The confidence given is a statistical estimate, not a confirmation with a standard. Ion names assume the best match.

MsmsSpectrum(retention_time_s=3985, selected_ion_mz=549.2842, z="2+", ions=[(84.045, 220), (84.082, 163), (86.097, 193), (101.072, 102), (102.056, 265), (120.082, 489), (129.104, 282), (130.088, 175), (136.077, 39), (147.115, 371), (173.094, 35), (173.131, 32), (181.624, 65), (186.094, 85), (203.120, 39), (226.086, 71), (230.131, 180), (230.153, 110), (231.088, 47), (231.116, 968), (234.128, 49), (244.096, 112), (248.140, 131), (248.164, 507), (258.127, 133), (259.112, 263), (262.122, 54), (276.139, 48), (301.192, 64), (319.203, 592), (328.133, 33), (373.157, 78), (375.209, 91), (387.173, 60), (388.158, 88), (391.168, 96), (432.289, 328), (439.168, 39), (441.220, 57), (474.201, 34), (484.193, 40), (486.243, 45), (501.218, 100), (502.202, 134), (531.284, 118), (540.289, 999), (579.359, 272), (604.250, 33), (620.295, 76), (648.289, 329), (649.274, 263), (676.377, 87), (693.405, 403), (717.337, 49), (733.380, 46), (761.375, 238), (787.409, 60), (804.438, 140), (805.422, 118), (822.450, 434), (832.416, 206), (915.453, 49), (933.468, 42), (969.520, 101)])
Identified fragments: y1 +K 147.115; y2 +T 248.164; y3 +A 319.203; y4 +L 432.289; y5 +F 579.359; y6 +N 693.405; y7 +E 822.450; y8 +F 969.520; b2 +QF 276.139; y1-18 129.104; y1-17 130.088; y2-18 230.153; y3-18 301.192; y6-17 676.377; y7-18 804.438; y7-17 805.422; b2-18 258.127; b2-17 259.112; b3-18 387.173; b3-17 388.158; b4-18 501.218; b4-17 502.202; b5-18 648.289; b5-17 649.274; b6-18 761.375; b7-18 832.416; b8-18 933.468; a1 101.072; a2 248.140; p-18^2 540.289; int(AT) 173.094; int(EN-18) 226.086; int(NF-28) 234.128; int(EN) 244.096; int(NF) 262.122; int(FEN-18) 373.157; int(NFL) 375.209; int(FEN) 391.168; immonium E-18 84.045; immonium K-17 84.082; immonium L/I 86.097; immonium E 102.056; immonium F 120.082
Peptide: QFENFLATK
Assignment confidence: near certain, 99%
Mods: none; Molecular formula: C51H76N12O15; Monoisotopic mass: 1096.5553 Da; Precursor mass error: -1.3 ppm; Matched intensity: 81%; Cleavages seen: 8 of 8; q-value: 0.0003; Observed mass: 1096.554 Da; Termini: one end was not made by the enzyme

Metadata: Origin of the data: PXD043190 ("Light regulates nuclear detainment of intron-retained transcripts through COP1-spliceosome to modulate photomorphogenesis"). The sample was taken from Arabidopsis thaliana. Conditions of this sample: genotype: DCS2 overexpression (YFP tag); treatment: immunoprecipitation bait DCS2 (YFP tag). The digesting enzyme was trypsin. Setup: Orbitrap Fusion, HCD.